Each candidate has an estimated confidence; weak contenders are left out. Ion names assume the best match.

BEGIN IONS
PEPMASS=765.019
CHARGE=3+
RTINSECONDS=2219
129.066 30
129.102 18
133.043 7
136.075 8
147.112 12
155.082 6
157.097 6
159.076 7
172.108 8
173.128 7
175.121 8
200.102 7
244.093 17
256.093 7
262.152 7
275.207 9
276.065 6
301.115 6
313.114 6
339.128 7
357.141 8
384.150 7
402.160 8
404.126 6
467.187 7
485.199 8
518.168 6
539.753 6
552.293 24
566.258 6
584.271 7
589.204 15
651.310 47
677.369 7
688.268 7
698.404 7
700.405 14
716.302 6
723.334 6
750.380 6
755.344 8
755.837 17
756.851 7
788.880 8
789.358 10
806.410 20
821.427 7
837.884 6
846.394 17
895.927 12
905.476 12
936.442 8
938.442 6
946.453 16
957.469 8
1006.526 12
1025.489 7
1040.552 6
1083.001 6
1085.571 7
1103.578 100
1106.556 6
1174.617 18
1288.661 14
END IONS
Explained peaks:
129.066	b2
129.102	y1-H2O
133.043	imm. C(cam)
147.112	y1
159.076	internal-GT
244.093	b3
275.207	y2
276.065	internal-DC(+57.02)
301.115	b4
384.150	b5-H2O
402.160	b5
404.126	internal-DC(+57.02)Q
485.199	b6-H2O
518.168	internal-DC(+57.02)QN
552.293	y9++
584.271	b7-H2O
677.369	y5
788.880	y13++
806.410	y6
837.884	y14-NH3++
846.394	y14++
895.927	y15++
905.476	y7
946.453	y16++
1006.526	y8
1025.489	y18++
1083.001	y19++
1085.571	y9-H2O
1103.578	y9
1174.617	y10
1288.661	y11
Rank 1: GADGTTVDC(+57.02)QNAPTVEEC(+57.02)LKK
Confidence in the match: near certain
Mods: carbamidomethylation on C9 and carbamidomethylation on C18
Theoretical neutral mass: 2292.0362 Da
Observed mass: 2292.035 Da
Order not shown by the fragments: G1-A2, C9-Q10, E17-L19

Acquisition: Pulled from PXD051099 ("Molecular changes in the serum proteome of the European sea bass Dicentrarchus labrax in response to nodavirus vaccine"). Organism: Dicentrarchus labrax. Sample details: material: blood serum. The digesting enzyme was trypsin. Run on Orbitrap Exploris 480.